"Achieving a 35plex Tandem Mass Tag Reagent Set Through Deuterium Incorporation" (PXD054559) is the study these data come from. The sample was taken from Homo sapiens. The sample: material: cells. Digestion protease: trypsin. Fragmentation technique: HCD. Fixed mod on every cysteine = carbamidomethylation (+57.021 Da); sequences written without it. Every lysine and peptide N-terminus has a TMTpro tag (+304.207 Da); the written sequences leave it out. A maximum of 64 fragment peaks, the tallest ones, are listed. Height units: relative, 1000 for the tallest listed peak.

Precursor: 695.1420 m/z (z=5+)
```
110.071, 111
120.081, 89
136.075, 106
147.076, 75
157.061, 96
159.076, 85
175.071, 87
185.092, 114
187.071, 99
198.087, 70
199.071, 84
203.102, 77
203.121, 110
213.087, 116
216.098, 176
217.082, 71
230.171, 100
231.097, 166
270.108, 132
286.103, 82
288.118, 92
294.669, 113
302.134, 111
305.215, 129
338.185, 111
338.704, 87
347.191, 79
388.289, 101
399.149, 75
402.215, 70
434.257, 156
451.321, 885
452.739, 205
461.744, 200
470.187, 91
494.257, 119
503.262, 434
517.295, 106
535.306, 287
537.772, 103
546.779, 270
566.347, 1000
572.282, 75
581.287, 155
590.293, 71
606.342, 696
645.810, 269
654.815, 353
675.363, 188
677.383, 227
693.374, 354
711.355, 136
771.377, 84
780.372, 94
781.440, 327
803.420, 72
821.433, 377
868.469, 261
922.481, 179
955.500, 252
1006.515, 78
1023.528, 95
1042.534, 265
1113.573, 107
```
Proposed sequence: ETASQTTSSEISSVMVGETEASSSSQDK (0.99)
Modified residues: only the fixed ones
Calculated mass: 3470.6703 Da
Precursor mass error: +0.9 ppm
Bonds covered: 14 of 27
Ion assignments: 451.32 (y1), 566.35 (y2), 781.44 (y4), 868.47 (y5), 955.50 (y6), 1042.53 (y7), 1113.57 (y8), 434.26 (b1), 535.31 (b2), 606.34 (b3), 693.37 (b4), 821.43 (b5), 922.48 (b6), 1023.53 (b7), 677.38 (y3-NH3), 338.70 (y3-H2O++), 517.30 (b2-H2O), 675.36 (b4-H2O), 803.42 (b5-H2O), 147.08 (int SS-CO), 157.06 (int SS-H2O), 159.08 (int AS), 175.07 (int SS), 185.09 (int TT-H2O), 187.07 (int GE), 198.09 (int SQ-H2O), 199.07 (int SE-H2O), 203.10 (int TT), 213.09 (int ET-H2O), 216.10 (int SQ), 217.08 (int SE), 231.10 (int ET), 270.11 (int GET-H2O), 288.12 (int GET), 302.13 (int TEA), 305.22 (tag ion)